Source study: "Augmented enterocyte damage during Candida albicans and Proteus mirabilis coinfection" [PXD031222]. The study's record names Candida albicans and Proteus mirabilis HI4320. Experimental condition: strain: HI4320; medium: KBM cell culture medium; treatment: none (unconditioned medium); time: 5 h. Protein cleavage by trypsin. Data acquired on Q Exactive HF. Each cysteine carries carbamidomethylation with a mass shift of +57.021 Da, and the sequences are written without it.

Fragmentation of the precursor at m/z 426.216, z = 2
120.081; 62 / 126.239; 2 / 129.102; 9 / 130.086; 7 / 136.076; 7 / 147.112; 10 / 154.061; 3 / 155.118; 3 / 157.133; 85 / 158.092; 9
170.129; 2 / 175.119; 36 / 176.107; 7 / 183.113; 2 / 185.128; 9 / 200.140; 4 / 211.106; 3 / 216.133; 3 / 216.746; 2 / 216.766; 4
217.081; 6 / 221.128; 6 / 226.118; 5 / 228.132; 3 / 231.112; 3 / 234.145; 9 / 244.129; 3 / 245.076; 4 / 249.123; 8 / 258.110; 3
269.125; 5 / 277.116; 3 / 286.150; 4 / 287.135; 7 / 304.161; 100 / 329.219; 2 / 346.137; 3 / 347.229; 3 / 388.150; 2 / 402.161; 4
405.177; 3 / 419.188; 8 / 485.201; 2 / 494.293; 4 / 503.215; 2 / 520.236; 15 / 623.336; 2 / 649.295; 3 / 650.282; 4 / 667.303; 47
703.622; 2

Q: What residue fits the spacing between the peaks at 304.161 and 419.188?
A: Spacing 115.027 -> aspartate (D), residue mass 115.027.

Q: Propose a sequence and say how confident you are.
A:
  AIFTDER (confident)

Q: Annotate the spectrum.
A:
mz,ion
120.081,Imm-F
157.133,a2
158.092,y1-NH3
175.119,y1
185.128,b2
217.081,TD internal
221.128,FT-CO internal
231.112,FT-H2O internal
245.076,DE internal
249.123,FT internal
286.150,y2-H2O
287.135,y2-NH3
304.161,y2
402.161,y3-NH3
419.188,y3
520.236,y4
649.295,y5-H2O
650.282,y5-NH3
667.303,y5

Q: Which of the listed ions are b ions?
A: b2.

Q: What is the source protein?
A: Protein translocase subunit SecD (secD, B4EU15, Proteus mirabilis), residues 212 to 218.